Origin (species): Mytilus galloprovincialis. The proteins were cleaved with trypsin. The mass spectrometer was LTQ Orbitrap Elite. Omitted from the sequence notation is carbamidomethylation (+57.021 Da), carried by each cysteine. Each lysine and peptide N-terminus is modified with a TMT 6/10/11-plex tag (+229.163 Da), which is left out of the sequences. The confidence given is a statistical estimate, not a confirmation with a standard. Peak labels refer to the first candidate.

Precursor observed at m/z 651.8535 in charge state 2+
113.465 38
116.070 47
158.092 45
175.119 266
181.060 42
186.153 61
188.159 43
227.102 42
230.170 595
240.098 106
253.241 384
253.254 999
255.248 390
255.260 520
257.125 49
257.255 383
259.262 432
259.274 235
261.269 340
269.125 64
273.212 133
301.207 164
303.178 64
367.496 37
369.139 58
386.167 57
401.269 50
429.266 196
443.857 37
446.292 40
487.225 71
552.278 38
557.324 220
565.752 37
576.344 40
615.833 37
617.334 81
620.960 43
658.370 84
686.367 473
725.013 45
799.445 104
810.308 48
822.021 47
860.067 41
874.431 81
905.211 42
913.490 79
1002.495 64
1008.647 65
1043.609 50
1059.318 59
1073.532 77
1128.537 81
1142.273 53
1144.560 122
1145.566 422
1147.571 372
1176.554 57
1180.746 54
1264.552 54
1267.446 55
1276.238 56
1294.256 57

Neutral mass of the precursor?
By the relation M = (m/z − 1.00728) × 2, M is 1301.692 Da.

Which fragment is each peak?
158.092 = y1-NH3 | 175.119 = y1 | 230.170 = intact tag | 273.212 = a1 | 301.207 = b1 | 303.178 = y2 | 386.167 = QQE internal | 401.269 = a2 | 429.266 = b2 | 487.225 = y4-NH3 | 557.324 = b3 | 617.334 = y5 | 658.370 = a4 | 686.367 = b4 | 799.445 = b5 | 874.431 = y7 | 913.490 = b6 | 1002.495 = y8

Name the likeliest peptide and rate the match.
AQQELNSQR
Confidence: 0.99